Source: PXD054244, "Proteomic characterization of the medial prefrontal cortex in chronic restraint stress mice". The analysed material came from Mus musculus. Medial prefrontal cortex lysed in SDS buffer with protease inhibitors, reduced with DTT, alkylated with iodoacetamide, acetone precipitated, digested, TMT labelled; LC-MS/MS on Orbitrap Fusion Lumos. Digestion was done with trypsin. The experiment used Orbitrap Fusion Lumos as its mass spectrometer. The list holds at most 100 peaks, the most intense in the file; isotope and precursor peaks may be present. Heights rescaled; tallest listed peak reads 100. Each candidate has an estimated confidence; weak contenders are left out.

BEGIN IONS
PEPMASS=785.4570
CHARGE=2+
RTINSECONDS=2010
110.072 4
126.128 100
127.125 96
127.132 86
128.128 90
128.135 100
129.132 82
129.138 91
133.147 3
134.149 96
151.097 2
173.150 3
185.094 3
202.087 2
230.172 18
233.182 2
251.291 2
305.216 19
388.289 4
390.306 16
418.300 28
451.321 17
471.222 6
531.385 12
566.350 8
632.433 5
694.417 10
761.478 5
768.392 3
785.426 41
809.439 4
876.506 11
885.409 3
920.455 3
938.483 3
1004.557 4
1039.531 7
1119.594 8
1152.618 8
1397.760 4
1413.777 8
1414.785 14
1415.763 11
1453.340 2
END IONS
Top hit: (tmtpro)-ILTEDQDK(tmtpro)
Probability: 0.99
PTMs: a TMTpro tag on the N-terminus and a TMTpro tag on K8
Formula: C56[13C]14H118N12[15N]4O23
Precursor error: +5.6 ppm
Share of listed intensity explained: 87%
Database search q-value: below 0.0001
Species: Mus musculus
Ions assigned: 126.128 reporter ion, 127.125 reporter ion, 127.132 reporter ion, 128.128 reporter ion, 128.135 reporter ion, 129.132 reporter ion, 129.138 reporter ion, 133.147 reporter ion, 134.149 reporter ion, 305.216 cleaved tag, 390.306 a(1), 418.300 b(1), 451.321 y(1), 531.385 b(2), 566.350 y(2), 632.433 b(3), 694.417 y(3), 761.478 b(4), 809.439 y(4), 876.506 b(5), 938.483 y(5), 1004.557 b(6), 1039.531 y(6), 1119.594 b(7), 1152.618 y(7)